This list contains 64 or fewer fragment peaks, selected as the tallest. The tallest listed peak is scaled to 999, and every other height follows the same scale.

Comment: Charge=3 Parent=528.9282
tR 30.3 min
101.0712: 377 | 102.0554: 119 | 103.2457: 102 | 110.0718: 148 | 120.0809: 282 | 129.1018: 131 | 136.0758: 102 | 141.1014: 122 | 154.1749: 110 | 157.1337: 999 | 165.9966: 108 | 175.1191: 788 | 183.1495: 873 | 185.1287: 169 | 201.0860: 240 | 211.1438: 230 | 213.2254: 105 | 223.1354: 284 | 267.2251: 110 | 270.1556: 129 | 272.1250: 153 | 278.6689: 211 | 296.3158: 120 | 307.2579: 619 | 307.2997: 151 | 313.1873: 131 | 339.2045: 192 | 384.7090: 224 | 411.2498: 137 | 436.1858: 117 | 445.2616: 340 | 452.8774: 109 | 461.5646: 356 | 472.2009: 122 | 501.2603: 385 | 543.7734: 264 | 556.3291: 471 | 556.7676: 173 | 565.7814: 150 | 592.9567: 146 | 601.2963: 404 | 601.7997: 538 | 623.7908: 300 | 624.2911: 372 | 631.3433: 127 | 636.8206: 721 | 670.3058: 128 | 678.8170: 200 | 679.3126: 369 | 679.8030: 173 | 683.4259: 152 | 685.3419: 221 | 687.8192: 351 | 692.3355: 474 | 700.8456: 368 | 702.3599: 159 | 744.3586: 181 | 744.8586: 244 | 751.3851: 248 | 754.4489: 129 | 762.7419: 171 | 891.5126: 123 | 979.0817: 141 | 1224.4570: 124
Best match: PLQC(cam)FGNPDQPRR
How sure: 0.99
Theoretical neutral mass: 1583.7627 Da | Error: +0.0 ppm | Explained intensity: 39% | Neutral mass: 1583.763 Da
Assigned peaks:
183.15,a2
175.12,y1
556.33,y4
101.07,imm Q
624.29,y10^2+ 13C
679.31,y11-17^2+
687.82,y11^2+
623.79,y10^2+
120.08,imm F
543.77,y9^2+
751.39,y6-17
744.86,y12^2+ 13C
211.14,b2
384.71,y6^2+
278.67,y4^2+
678.82,y11-18^2+
339.20,b3
744.36,y12^2+
411.25,y3-17
270.16,y4-17^2+

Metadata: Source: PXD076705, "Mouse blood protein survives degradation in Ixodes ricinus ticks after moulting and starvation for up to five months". Source species: Ixodes ricinus. The proteins were cleaved with trypsin. Setup: Q Exactive HF, HCD.